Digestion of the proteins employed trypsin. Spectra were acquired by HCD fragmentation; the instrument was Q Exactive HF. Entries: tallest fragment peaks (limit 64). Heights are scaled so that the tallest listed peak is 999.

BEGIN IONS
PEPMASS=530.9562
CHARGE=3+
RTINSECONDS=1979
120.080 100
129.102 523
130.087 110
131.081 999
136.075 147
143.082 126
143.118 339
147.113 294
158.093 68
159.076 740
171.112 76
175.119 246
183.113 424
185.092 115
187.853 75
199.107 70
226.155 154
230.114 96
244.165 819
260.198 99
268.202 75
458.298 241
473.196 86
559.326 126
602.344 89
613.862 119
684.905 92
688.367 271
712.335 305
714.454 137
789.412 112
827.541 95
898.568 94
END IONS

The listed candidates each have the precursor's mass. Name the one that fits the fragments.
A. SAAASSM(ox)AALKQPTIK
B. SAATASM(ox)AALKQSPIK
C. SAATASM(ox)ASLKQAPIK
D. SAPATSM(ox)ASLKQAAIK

A = SAAASSM(ox)AALKQPTIK. In terms of matched b and y ions, the counts are 9 for A, 4 for B, 4 for C and 3 for D.

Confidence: very high
Assignments: 129.102 [y1-H2O] | 130.087 [y1-NH3] | 131.081 [a2] | 143.082 [internal AA] | 147.113 [y1] | 159.076 [b2] | 171.112 [internal PT-CO] | 199.107 [internal PT] | 230.114 [b3] | 260.198 [y2] | 458.298 [y4] | 602.344 [y11²⁺] | 714.454 [y6] | 827.541 [y7] | 898.568 [y8]